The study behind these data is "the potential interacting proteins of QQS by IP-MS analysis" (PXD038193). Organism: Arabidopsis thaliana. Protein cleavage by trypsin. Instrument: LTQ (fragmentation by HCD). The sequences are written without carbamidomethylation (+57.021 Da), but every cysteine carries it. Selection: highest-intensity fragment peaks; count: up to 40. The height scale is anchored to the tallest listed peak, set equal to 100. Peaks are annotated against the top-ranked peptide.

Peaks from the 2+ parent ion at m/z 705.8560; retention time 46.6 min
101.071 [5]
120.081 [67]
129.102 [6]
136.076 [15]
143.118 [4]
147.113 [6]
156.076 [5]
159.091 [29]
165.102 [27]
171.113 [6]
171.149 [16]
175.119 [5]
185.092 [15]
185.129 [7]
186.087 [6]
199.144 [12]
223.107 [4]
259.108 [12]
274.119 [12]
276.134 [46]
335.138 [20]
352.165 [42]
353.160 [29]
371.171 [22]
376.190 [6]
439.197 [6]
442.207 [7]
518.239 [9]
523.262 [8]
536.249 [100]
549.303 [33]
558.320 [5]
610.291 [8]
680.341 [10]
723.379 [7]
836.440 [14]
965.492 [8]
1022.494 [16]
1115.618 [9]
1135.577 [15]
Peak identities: 101.071 [imm(Q)], 120.081 [imm(F)], 129.102 [y1-H2O], 147.113 [y1], 259.108 [b2-NH3], 276.134 [b2], 549.303 [y5], 680.341 [y6], 836.440 [y8], 1022.494 [y10], 1135.577 [y11]
Rank 1: FQLGEGVMPASFK, 99%
Monoisotopic mass: 1409.7013 Da
Mass error: -2.7 ppm
Backbone bonds with an ion: 6 of 12
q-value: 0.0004
Protein's organism: Arabidopsis thaliana